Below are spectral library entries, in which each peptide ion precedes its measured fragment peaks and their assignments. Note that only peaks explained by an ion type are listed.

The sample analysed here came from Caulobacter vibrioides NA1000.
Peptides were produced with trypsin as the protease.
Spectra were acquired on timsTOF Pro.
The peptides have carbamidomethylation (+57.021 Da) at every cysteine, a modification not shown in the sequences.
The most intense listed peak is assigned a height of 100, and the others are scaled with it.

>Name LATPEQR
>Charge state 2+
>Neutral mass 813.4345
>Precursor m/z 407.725
mass  intensity  annotation
303.1780  37  y2
432.2205  85  y3
512.2674  25  b5
529.2728  100  y4
630.3188  58  y5
683.3399  17  y6-H2O
701.3570  88  y6
//
Estimated confidence: 99%

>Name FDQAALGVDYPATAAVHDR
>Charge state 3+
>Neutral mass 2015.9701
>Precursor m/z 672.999
mass  intensity  annotation
235.1055  14  a2
244.0913  10  internal-DQ
263.1012  17  b2
272.1234  21  internal-GVD
313.1883  9  internal-AALG
315.1289  8  internal-DQA
334.6790  6  y6++
386.1679  20  internal-DQAA
391.1613  59  b3
410.1790  6  y3-NH3
412.2209  10  internal-PATAA
427.2068  32  y3
433.2071  17  internal-YPAT
435.1882  15  internal-GVDY
444.1911  11  b4-H2O
460.2434  23  y9-H2O++
462.1981  43  b4
516.2091  10  b5-NH3
526.2756  29  y4
597.3088  59  y5
608.2925  27  y11++
646.3218  39  b6
668.3481  41  y6
686.3389  27  y13++
769.4000  83  y7
840.4297  75  y8
869.4316  9  y17-NH3++
919.4749  21  y9-H2O
937.4850  100  y9
1100.5513  74  y10
1466.7426  10  y14-H2O
1484.7672  19  y14
1555.7905  39  y15
1626.8348  33  y16
//
Estimated confidence: 99%

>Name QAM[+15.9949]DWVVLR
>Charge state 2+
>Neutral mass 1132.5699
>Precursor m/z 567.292
mass  intensity  annotation
288.2023  21  y2
330.1108  21  b3-NH3
387.2747  63  y3
445.1427  33  b4-NH3
462.1740  8  b4
486.3440  64  y4
558.2865  74  p-H2O++
631.2264  11  b5-NH3
672.4263  75  y5
787.4492  100  y6
828.3676  9  b7-H2O
934.4891  13  y7
//
Estimated confidence: 99%

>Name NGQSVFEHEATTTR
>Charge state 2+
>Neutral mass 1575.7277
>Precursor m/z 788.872
mass  intensity  annotation
273.1188  1  internal-GQS
282.1205  2  b3-H2O
300.1308  4  b3
387.1607  2  b4
450.2074  2  b8++
468.2227  1  b5-H2O
549.2949  5  y5
595.7958  2  y10++
630.3098  1  y11-H2O++
678.3436  2  y6
694.3333  3  y12-H2O++
779.8787  3  p-H2O++
780.3630  9  p-NH3++
815.3935  4  y7
899.4062  1  b8
944.4487  3  y8
1028.4480  1  b9
1091.5123  7  y9
1462.7003  4  y13
1576.7379  100  p
//
Estimated confidence: 99%